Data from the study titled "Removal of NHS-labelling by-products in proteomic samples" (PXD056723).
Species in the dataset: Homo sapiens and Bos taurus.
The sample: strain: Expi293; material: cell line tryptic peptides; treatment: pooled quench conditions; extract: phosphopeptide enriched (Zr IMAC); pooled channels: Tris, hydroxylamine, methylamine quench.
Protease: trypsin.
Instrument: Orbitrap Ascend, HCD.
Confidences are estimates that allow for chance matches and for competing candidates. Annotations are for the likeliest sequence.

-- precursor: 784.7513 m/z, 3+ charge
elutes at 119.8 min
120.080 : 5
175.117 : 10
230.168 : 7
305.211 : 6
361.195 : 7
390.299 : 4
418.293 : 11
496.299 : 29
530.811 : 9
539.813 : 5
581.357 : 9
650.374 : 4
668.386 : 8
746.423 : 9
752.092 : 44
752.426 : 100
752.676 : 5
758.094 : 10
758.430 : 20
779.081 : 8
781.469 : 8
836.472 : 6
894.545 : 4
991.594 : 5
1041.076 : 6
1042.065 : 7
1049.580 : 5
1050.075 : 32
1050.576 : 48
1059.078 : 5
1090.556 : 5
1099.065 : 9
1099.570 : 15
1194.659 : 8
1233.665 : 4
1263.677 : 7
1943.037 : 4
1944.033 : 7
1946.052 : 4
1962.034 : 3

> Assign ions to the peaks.
y1 175.117
y2 361.195
y5 991.594
y5++ 496.299
b1 418.293
b2 581.357
b3 668.386
b4 781.469
b5 894.545
b8 1194.659
y6-H3PO4++ 530.811
b3-H2O 650.374
b9-H3PO4 1263.677
a1 390.299
precursor-H3PO4+++ 752.092
precursor-NH3+++ 779.081
whole tag 305.211
precursor-H3PO4+++ isotope 752.426

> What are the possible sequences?
1. (tmtpro)-LYSILQGDS(ph)PTK(tmtpro)WR	0.99

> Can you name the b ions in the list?
b1, b2, b3, b4, b5 and b8.